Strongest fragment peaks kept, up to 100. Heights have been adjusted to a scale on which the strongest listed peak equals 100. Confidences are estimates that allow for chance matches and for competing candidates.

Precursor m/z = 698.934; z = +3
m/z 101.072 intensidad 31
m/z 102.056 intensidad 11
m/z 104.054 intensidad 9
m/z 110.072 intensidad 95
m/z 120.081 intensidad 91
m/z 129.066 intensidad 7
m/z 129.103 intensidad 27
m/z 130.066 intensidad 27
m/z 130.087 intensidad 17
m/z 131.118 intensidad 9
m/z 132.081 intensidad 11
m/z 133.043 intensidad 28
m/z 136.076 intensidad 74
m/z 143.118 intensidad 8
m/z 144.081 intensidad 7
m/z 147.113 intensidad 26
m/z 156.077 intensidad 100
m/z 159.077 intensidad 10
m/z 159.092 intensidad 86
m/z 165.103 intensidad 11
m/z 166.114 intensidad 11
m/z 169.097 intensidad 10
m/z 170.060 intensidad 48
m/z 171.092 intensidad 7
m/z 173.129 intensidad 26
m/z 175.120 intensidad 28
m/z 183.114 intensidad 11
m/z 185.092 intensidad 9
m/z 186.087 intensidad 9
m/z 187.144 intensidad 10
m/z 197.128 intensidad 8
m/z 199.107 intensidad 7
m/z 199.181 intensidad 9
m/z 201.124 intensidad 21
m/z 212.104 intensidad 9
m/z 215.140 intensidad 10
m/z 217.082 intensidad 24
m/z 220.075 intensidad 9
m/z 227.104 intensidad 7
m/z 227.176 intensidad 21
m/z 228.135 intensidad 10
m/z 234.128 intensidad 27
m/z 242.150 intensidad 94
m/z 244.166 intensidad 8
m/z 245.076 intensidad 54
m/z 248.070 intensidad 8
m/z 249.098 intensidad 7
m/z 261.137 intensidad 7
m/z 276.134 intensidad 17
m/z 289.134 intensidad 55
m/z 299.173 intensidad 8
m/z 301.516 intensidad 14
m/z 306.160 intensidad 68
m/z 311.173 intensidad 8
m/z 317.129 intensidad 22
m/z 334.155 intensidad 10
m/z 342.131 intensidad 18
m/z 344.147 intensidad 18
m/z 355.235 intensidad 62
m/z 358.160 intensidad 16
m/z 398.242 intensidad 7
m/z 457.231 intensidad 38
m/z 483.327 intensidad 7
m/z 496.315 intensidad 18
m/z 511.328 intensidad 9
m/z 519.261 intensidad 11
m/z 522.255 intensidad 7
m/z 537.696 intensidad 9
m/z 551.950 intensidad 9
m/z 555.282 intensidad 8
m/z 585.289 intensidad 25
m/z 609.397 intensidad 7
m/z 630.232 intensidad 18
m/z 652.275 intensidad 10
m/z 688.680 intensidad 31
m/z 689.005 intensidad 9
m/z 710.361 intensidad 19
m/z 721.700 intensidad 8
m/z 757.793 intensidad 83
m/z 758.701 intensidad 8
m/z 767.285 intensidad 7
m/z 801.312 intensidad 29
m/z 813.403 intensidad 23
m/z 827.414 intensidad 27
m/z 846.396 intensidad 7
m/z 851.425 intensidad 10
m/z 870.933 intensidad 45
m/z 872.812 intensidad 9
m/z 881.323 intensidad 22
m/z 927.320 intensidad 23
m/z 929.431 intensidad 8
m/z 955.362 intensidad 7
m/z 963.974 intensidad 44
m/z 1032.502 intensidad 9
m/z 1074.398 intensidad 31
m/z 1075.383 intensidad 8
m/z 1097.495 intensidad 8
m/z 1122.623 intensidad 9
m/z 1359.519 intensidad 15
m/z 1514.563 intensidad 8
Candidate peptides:
1. WFC[+57.0215]SPEDVFC[+57.0215]HC[+57.0215]NAEH: 0.99
Modifications: carbamidomethylation on C3, carbamidomethylation on C10 and carbamidomethylation on C12; Chemical formula: C90H119N25O28S3; Explained intensity: 35%; Cleavages seen: 8 of 15; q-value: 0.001; Protein match: Protein arginine N-methyltransferase 3 (PRMT3, A0A8V0ZDB7); Position in protein: 71-86; Protein's organism: Gallus gallus; Precursor neutral mass: 2093.780 Da; Specificity: one end was not made by the enzyme; Order taken from the database: W1-F2, P5-V8, C12-E15
Peak annotations:
102.056 Imm-E
110.072 Imm-H
120.081 Imm-F
133.043 Imm-C(cam)
156.077 y1
159.092 Imm-W
306.160 a2
334.155 b2
342.131 internal PED
344.147 internal EDV
537.696 y8^2
630.232 y5
757.793 y12^2
767.285 y6
801.312 y13^2
872.812 y14-NH3^2
881.323 y14^2
927.320 y7
1074.398 y8
1514.563 y12

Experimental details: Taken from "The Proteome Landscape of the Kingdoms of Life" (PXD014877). Sample conditions: organism: Gallus gallus; fraction: high-pH fraction 7. Enzymatic digestion was performed using trypsin. Precursors were fragmented using HCD; instrument: Q Exactive.